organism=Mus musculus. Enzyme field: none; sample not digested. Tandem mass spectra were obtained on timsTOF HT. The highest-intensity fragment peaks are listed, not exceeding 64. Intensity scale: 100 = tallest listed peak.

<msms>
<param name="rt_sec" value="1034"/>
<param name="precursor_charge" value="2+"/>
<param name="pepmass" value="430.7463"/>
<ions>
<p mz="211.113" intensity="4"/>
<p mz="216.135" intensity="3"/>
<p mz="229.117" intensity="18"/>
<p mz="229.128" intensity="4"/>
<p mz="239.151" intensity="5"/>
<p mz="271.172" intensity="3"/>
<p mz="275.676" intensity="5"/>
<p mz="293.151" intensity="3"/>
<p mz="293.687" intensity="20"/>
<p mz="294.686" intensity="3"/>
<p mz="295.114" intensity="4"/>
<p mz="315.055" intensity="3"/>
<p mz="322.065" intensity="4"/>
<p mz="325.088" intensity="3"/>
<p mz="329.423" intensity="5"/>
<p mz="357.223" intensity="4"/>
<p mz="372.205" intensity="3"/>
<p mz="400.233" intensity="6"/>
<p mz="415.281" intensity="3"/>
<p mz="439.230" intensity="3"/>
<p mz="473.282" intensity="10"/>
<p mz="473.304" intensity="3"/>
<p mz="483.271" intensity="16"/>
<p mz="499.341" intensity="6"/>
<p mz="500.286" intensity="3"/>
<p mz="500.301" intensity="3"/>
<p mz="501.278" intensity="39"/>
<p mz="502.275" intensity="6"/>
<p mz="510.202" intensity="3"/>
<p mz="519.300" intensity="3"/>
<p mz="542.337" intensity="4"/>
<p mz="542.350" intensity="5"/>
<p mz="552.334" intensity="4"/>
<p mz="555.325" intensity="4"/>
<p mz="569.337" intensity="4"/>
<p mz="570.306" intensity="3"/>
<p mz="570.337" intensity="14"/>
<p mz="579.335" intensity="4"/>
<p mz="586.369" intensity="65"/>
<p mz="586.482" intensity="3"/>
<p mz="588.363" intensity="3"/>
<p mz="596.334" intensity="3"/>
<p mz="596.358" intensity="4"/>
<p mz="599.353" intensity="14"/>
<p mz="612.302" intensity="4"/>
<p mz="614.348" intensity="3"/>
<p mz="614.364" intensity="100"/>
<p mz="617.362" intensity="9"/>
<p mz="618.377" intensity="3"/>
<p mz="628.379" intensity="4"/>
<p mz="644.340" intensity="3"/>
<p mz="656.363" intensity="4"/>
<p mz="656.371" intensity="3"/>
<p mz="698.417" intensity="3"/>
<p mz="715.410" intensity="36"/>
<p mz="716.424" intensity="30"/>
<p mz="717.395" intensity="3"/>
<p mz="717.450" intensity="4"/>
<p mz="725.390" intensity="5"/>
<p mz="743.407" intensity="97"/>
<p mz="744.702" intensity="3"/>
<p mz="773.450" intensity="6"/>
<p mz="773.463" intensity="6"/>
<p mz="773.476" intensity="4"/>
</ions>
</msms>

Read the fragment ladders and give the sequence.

Precursor record: m/z 430.7463 | charge 2+ | neutral mass 859.478 Da.

Take water plus a proton (19.018) as the start and read the y series from the C-terminus:
y(n) 617.362: +598.344 = a gap, left open
y(n) 716.424: +99.062 = V
y(n) 773.450: +57.026 = G
What remains between the final y ion and the whole peptide (MH+)? 87.04 = S

b series (read from the N-terminus; start 1.007, a proton):
b(n) 400.233: +399.226 = a gap, left open
b(n) 501.278: +101.045 = T
b(n) 614.364: +113.086 = L/I
b(n) 743.407: +129.043 = E
Step from the final b ion to the whole peptide (MH+ - H2O): 99.07 = V

Given the precursor mass, the b ion at 400.233 and the y ion at 617.362 break bonds that are 156.10 apart: R

Match: SGVRTLEV, calculated mass 859.476 Da. Caveat: nothing in these steps tells L from I.

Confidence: very strong
What each peak is:
614.364: b6+
743.407: b7+
586.369: a6+
501.278: b5+
715.410: a7+
716.424: y6+
229.117: y2-H2O+
483.271: b5-H2O+
599.353: y5-H2O+
473.282: a5+
617.362: y5+
400.233: b4+
773.450: y7+
725.390: b7-H2O+
357.223: int. VRT
596.358: b6-H2O+
698.417: y6-H2O+
372.205: b7++
216.135: a3+
500.286: int. RTLE